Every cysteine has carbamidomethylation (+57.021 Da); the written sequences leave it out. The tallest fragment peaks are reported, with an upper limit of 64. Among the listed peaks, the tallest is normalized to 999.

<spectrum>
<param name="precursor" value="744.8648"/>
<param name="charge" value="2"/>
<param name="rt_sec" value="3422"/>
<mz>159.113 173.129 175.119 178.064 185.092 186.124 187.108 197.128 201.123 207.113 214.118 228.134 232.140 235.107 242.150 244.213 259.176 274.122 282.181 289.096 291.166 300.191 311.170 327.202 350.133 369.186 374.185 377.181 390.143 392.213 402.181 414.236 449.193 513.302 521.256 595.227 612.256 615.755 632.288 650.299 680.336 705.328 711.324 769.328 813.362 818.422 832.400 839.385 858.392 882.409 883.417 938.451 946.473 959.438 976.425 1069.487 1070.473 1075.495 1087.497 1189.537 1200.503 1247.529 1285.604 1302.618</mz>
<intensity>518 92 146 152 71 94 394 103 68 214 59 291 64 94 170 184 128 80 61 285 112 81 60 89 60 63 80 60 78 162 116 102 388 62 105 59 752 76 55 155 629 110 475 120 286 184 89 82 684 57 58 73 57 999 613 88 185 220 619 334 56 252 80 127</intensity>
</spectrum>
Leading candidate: SVINVYYEETGSK (99%)
Modified residues: none
Monoisotopic mass: 1487.7144 Da
Mass error: +0.4 ppm
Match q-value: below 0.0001
Ions assigned: 291.166 is y_3; 392.213 is y_4; 521.256 is y_5; 650.299 is y_6; 813.362 is y_7; 976.425 is y_8; 1075.495 is y_9; 1189.537 is y_10; 1302.618 is y_11; 187.108 is b_2; 300.191 is b_3; 414.236 is b_4; 513.302 is b_5; 632.288 is y_6-H2O; 1285.604 is y_11-NH3; 282.181 is b_3-H2O; 159.113 is a_2; 327.202 is int(VIN); 377.181 is int(NVY)

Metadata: Sample organism: Entamoeba histolytica HM-1:IMSS. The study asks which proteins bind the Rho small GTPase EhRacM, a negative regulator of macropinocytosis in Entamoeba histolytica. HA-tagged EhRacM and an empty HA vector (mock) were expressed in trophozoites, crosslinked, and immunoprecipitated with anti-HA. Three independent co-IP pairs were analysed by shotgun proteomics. Sample conditions: strain: HM-1:IMSS; material: trophozoites; genotype: HA-EhRacM overexpression; treatment: DSP crosslinking; medium: BIS medium; extract: anti-HA co-immunoprecipitation eluate. Cleaved with trypsin. Data were collected on Orbitrap Fusion Lumos.